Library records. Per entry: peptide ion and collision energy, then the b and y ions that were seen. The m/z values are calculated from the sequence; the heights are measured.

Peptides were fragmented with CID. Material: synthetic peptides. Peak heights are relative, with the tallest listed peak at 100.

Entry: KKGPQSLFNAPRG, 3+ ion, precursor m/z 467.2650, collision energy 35
165.100 1 y3^2
200.619 1 y4^2
206.139 1 b4^2
232.140 2 y2
257.197 5 b2
257.640 5 y5^2
270.169 9 b5^2
314.219 2 b3
329.193 36 y3
331.174 17 y6^2
370.227 18 b7^2
387.716 6 y7^2
400.230 42 y4
411.271 9 b4
431.233 8 y8^2
443.761 27 b8^2
495.262 2 y9^2
500.782 17 b9^2
514.273 100 y5
536.301 17 b10^2
539.330 14 b5
543.788 33 y10^2
572.299 10 y11^2
584.827 3 b11^2
626.362 10 b6
636.346 43 y12^2
661.342 71 y6
739.446 13 b7
774.426 5 y7
861.458 4 y8
886.515 2 b8
989.516 1 y9
1000.557 1 b9
1071.595 1 b10

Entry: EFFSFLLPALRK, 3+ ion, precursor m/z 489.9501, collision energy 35
147.113 1 y1
244.171 1 y4^2
277.118 1 b2
292.698 8 y5^2
303.214 1 y2
349.240 20 y6^2
405.782 78 y7^2
416.298 1 y3
424.187 1 b3
479.316 43 y8^2
511.219 1 b4
522.832 100 y9^2
584.388 1 y5
596.366 56 y10^2
658.287 1 b5
661.369 1 b11^2
669.900 1 y11^2
771.371 1 b6
884.455 1 b7

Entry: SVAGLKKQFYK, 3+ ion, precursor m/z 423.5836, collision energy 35
147.113 1 y1
187.108 6 b2
229.126 1 y3^2
258.145 1 b3
278.676 1 b6^2
293.155 1 y4^2
310.176 1 y2
315.166 1 b4
342.724 1 b7^2
357.203 1 y5^2
428.250 1 b5
457.245 1 y3
477.792 2 y7^2
480.287 1 b9^2
506.303 9 y8^2
541.821 100 y9^2
556.345 1 b6
561.819 1 b10^2
585.303 1 y4
591.356 1 y10^2
684.440 1 b7
713.398 1 y5
841.493 1 y6
954.577 1 y7
1011.599 1 y8

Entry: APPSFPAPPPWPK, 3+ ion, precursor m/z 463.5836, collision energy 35
147.113 1 y1
169.097 2 b2
244.166 1 y2
264.152 1 y4^2
266.150 1 b3
312.679 3 y5^2
353.182 5 b4
361.205 100 y6^2
396.724 2 y7^2
430.245 1 y3
445.250 30 y8^2
500.250 18 b5
527.298 2 y4
562.300 1 y10^2
597.303 2 b6
610.827 17 y11^2
624.350 9 y5
659.353 1 y12^2
668.340 30 b7
721.403 42 y6
765.393 1 b8
792.440 1 y7
889.493 1 y8
959.499 1 b10
1123.594 1 y10

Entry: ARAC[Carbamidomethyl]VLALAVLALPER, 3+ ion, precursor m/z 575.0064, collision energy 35
175.119 2 y1
201.111 2 y3^2
228.146 2 b2
230.110 1 b4^2
279.644 1 b5^2
293.171 1 y5^2
299.183 2 b3
304.162 1 y2
336.187 2 b6^2
349.713 2 y6^2
371.705 1 b7^2
399.248 3 y7^2
401.214 68 y3
428.247 4 b8^2
459.213 3 b4
463.766 23 b9^2
491.308 3 y9^2
513.300 44 b10^2
514.298 100 y4
526.827 4 y10^2
558.282 20 b5
569.842 3 b11^2
583.369 1 y11^2
585.336 49 y5
605.360 96 b12^2
632.903 4 y12^2
661.902 91 b13^2
671.366 3 b6
698.420 21 y6
710.429 3 b14^2
742.403 4 b7
748.437 11 y14^2
774.950 3 b15^2
797.488 9 y7
826.487 1 y15^2
855.487 2 b8
868.525 2 y8
926.524 5 b9
981.609 1 y9
1025.592 5 b10
1052.646 2 y10
1209.714 1 b12
1322.798 1 b13